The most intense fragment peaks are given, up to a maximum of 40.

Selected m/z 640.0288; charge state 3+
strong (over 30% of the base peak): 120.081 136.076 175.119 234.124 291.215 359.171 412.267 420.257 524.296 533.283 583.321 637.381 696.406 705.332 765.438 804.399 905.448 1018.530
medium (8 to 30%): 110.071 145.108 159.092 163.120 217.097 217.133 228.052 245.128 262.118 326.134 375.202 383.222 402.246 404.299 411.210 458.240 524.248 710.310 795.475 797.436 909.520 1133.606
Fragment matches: y1 291.215; y2 420.257; y3 583.321; y4 696.406; y5 795.475; y6 909.520; b2 411.210; b3 524.296; b4 637.381; b5 765.438; b5^2 383.222; y2-18 402.246; internal PF-28 217.133; internal FN-28 234.124; internal PF 245.128; internal FN 262.118; internal PFN 359.171; internal PFNV 458.240; immonium H 110.071; immonium F 120.081; immonium Y 136.076; intact tag 145.108
Top hit: [iTRAQ4plex]-HELLQPFNVLYEK[iTRAQ4plex]
Estimated confidence: very strong
Other possibilities: n/a
Mods: an iTRAQ 4-plex tag on the N-terminus and an iTRAQ 4-plex tag on K13 | Chemical formula: C85[13C]6H140N20[15N]2O23 | Calculated monoisotopic mass: 1917.0604 Da | Error: +2.2 ppm | Share of listed intensity explained: 65% | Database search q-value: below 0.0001 | Protein match: Proliferation-associated protein 2G4 (Pa2g4, P50580) | Protein positions: 299-311 | Neutral mass: 1917.065 Da | Residues whose order the peaks leave open: H1-E2, P6-F7

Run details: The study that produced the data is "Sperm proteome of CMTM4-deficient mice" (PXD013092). In terms of species, the sample is from Mus musculus. Cleaved with trypsin. MS instrument: Q Exactive.